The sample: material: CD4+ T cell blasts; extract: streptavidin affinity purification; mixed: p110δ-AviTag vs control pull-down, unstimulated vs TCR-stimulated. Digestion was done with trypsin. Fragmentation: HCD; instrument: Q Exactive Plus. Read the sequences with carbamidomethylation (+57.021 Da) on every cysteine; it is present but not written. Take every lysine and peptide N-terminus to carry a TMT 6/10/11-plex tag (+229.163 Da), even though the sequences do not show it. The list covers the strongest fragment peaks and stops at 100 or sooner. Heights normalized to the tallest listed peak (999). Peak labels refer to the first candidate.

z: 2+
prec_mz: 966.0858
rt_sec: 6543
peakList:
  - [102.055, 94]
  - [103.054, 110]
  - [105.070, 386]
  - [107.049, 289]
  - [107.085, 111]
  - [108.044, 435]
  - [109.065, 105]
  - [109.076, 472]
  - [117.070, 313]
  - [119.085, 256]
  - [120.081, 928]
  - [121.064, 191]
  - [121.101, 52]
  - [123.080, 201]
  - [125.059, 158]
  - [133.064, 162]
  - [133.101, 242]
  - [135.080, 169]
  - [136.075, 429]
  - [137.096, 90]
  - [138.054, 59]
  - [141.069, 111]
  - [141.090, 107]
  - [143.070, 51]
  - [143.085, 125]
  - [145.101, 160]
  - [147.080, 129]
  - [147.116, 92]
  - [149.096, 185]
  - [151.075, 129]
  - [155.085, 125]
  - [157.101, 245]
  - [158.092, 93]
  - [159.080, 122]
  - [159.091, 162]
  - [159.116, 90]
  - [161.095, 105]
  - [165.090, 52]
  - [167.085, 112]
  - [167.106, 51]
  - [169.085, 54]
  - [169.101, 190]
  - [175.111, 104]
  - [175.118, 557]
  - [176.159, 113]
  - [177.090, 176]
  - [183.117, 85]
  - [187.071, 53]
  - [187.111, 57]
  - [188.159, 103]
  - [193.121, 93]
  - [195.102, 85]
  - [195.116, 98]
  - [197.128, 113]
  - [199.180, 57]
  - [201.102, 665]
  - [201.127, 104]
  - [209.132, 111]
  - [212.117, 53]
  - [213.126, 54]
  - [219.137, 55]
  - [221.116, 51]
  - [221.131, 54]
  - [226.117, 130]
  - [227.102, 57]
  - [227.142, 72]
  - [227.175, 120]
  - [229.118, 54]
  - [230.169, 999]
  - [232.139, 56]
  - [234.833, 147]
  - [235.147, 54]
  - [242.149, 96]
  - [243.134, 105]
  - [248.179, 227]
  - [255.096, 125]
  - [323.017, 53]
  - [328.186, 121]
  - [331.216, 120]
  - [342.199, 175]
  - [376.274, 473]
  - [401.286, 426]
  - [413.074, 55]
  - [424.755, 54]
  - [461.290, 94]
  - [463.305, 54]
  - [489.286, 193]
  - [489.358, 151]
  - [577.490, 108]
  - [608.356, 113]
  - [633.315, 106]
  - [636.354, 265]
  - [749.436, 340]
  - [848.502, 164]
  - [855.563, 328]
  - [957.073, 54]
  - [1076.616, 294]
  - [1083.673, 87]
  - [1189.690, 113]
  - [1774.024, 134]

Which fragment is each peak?
120.081  imm. F
158.092  y(1)-NH3
175.118  y(1)
230.169  whole tag
328.186  int(VID)
331.216  b(1)
342.199  int(IDI)
401.286  y(3)
461.290  a(3)
489.286  b(3)
608.356  a(4)
636.354  b(4)
749.436  b(5)
848.502  b(6)
855.563  y(7)
1076.616  b(8)
1083.673  y(9)
1189.690  b(9)

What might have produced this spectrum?
TGTFIVIDILIDIIR
Probability correct: 0.99